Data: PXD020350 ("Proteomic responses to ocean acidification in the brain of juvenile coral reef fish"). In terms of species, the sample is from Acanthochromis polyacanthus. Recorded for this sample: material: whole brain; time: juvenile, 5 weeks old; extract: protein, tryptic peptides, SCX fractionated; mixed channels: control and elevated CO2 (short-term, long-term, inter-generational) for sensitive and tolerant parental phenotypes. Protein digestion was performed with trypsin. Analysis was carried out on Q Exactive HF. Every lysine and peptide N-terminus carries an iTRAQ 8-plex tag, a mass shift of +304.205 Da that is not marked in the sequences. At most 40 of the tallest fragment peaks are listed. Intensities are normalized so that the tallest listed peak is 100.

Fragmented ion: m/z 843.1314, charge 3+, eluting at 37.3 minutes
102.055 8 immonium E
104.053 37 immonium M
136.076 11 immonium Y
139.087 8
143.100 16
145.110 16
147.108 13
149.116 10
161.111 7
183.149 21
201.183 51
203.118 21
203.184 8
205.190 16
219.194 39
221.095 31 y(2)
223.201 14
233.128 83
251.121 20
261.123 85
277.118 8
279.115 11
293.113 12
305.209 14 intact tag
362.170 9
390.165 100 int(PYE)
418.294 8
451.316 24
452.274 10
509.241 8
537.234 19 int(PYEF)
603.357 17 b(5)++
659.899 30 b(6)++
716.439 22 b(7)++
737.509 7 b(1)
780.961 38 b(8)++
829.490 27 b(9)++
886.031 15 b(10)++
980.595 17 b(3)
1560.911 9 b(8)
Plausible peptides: {"KNEPQLLEPIPYEFMA": "99%"}
Elemental formula: C103[13C]14H183N25[15N]2O32S; Theoretical neutral mass: 2526.3654 Da; Precursor mass error: +2.8 ppm; Intensity explained: 44%; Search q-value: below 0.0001; Order not fixed by the main ion series: N2-E3, P4-Q5, P11-F14, M15-A16